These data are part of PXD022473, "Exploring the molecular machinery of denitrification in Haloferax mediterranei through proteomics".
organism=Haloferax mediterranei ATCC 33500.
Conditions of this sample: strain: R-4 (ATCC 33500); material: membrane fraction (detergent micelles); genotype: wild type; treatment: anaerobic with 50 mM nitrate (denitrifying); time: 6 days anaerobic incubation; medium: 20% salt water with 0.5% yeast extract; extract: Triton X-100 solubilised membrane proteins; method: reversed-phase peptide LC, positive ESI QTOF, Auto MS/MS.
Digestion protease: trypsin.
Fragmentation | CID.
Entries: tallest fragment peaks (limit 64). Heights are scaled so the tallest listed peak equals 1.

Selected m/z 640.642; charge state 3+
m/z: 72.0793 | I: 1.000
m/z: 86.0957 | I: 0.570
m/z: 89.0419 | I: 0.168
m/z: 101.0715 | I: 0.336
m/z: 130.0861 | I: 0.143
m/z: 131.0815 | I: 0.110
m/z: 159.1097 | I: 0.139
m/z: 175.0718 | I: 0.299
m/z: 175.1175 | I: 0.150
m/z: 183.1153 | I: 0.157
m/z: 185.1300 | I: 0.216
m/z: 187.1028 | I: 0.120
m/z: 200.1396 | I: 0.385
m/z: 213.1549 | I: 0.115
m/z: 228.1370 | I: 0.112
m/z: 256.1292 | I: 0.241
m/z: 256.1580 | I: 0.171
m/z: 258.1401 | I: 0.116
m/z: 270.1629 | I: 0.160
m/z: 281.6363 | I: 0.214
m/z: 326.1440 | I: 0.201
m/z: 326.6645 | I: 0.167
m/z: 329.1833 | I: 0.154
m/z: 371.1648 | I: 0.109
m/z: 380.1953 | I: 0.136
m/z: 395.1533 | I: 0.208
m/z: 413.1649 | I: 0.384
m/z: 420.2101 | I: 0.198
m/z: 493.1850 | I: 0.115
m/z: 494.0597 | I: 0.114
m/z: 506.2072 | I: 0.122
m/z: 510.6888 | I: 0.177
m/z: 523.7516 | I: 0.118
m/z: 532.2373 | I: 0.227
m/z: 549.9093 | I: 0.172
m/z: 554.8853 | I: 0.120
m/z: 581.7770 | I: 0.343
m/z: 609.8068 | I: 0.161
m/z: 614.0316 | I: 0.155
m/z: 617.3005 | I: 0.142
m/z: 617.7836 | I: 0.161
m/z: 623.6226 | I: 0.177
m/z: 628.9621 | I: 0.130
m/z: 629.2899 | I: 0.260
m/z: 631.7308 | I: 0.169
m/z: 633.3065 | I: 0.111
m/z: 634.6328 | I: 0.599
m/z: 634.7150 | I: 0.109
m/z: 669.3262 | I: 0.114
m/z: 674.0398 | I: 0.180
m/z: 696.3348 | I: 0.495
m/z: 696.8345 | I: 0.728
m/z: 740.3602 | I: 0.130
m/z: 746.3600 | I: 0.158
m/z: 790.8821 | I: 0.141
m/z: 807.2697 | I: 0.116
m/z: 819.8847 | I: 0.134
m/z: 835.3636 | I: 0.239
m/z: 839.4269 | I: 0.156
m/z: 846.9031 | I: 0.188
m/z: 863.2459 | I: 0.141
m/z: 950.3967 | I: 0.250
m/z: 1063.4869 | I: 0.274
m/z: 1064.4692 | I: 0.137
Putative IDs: {"QVDSVSAAVLDSDAYSHR": "high, 99%"}
Modified residues: none
Chemical formula: C80H126N24O31
Calculated mass: 1918.9021 Da
Cleavages seen: 10 of 17
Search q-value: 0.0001
Protein: DNA-binding protein (HFX_2883, I3R8J3)
Position in protein: 614-631
Organism: Haloferax mediterranei
Precursor neutral mass: 1918.904 Da
Labelled peaks:
175.1175	y1 +R
281.6363	y4^2 +YSH
633.3065	y5 +A
835.3636	y7 +SD
950.3967	y8 +D
1063.4869	y9 +L
532.2373	y9^2
581.7770	y10^2 +V
617.3005	y11^2 +A
696.3348	y13^2 +SA
846.9031	y16^2 +DSV
228.1370	b2 +QV
413.1649	b4-NH3
669.3262	b7-H2O
740.3602	b8-H2O
839.4269	b9-H2O
101.0715	a1
200.1396	a2
634.6328	precursor-H2O^3
329.1833	int VSAA
72.0793	imm. V
86.0957	imm. L/I
696.8345	y13^2 13C